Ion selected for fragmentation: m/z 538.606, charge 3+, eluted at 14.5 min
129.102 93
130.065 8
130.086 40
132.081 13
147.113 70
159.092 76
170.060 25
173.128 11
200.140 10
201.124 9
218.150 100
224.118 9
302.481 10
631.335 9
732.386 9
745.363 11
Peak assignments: {"147.11": "y1 +K", "218.15": "y2 +A", "631.34": "y6", "732.39": "y7 +T", "745.36": "b6", "129.10": "y1-H2O", "130.09": "y1-NH3", "200.14": "y2-H2O", "201.12": "y2-NH3", "159.09": "imm(W)"}
Peptide: WSDRVTHTVQADAK
Match confidence: 0.90
PTMs: none
Elemental formula: C69H108N22O23
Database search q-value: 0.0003
Precursor neutral mass: 1612.796 Da

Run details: Taxon: Microbacterium sp. The study examines the proteome of Microbacterium sp. HG3 exposed to 10 µM uranyl nitrate compared with unexposed control cultures. Samples were taken 30 min, 4 h and 24 h after exposure, and spectra were searched against a protein database derived from the strain's complete genome. Recorded for this sample: strain: HG3. Proteolysis: trypsin. What were the spectra measured on? Q Exactive HF.